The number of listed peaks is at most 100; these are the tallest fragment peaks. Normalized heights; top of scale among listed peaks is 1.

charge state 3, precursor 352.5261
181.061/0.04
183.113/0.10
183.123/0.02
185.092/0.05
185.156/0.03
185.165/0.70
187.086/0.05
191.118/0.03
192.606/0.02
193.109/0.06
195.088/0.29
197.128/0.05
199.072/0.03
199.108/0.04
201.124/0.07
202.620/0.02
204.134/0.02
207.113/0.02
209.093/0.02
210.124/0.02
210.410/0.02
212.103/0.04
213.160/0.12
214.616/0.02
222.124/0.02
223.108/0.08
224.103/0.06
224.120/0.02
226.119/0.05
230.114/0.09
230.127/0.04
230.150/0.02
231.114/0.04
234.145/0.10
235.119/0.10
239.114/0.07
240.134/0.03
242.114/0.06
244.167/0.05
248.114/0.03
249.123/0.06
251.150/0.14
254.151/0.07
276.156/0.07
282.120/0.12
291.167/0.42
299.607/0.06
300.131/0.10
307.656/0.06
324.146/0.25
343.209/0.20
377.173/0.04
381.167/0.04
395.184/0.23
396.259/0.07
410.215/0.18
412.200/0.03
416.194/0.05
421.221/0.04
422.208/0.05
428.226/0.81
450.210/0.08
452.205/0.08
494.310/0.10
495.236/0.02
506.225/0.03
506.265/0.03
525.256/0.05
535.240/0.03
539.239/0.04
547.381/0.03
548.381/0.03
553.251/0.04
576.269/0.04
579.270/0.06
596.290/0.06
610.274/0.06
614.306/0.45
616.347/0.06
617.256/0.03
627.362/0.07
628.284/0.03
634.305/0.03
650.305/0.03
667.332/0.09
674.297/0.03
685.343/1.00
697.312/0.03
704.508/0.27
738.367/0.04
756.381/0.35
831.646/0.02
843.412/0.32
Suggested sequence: VLSAAWHGSK
Probability correct: 0.99
Modified residues: none
Elemental formula: C48H74N14O13
Theoretical neutral mass: 1054.5560 Da
Bond coverage: 7 of 9
Measured neutral mass: 1054.556 Da
Residues the ladder does not order: V1-L2, S9-K10
Assigned peaks:
| m/z | ion |
|---|---|
| 234.145 | y2 |
| 291.167 | y3 |
| 428.226 | y4 |
| 214.616 | y4^2 |
| 614.306 | y5 |
| 307.656 | y5^2 |
| 685.343 | y6 |
| 756.381 | y7 |
| 843.412 | y8 |
| 422.208 | y8^2 |
| 213.160 | b2 |
| 410.215 | y4-H2O |
| 596.290 | y5-H2O |
| 667.332 | y6-H2O |
| 738.367 | y7-H2O |
| 185.165 | a2 |
| 183.113 | internal LS-H2O |
| 195.088 | internal HG |
| 201.124 | internal LS |
| 212.103 | internal SAA-H2O |
| 230.114 | internal SAA |
| 282.120 | internal HGS |
| 324.146 | internal WH |
| 381.167 | internal WHG |
| 395.184 | internal AWH |
| 416.194 | internal SAAW |
| 452.205 | internal AWHG |

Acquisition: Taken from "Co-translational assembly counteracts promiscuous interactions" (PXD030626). Sample source (organism): Saccharomyces cerevisiae. Experimental condition: material: affinity pull-down eluate. The enzyme used for digestion was trypsin. The instrument was Orbitrap Fusion Lumos. Multiply charged fragments may be listed at their singly charged m/z, since the data were charge-deconvoluted.